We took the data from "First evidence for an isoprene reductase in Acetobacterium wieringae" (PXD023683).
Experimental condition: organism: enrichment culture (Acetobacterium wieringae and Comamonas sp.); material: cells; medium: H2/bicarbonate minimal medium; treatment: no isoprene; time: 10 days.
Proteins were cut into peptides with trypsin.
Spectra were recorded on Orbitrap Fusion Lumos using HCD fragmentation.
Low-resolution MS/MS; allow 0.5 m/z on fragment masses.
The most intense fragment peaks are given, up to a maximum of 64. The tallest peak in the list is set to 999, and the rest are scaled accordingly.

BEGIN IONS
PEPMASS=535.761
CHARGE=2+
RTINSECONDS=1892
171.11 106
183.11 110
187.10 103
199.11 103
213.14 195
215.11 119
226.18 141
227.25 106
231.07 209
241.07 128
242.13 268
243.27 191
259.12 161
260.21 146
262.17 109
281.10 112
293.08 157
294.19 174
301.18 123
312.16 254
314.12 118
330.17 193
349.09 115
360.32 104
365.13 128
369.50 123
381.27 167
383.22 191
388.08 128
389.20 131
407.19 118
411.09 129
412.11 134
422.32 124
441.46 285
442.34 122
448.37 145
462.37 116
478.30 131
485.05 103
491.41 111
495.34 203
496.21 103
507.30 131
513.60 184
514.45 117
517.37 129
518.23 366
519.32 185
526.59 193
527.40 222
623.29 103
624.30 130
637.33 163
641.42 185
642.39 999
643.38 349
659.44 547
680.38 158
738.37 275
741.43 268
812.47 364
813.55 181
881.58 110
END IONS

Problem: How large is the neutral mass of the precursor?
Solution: Mass (neutral) 1069.507 Da, computed as (m/z − 1.00728) × 2.

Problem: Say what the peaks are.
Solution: y5 = 642.39; y7 = 812.47; y5 iso1 = 643.38; y6 = 741.43; b3-H2O = 312.16; a2 = 231.07; y4 = 495.34; b3 = 330.17; y7 iso1 = 813.55; y2 = 294.19; y3 = 381.27; b2 = 259.12; y4-NH3 = 478.30; b2-H2O = 241.07

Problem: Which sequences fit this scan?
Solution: EEAVFNSFK
Confidence: 0.99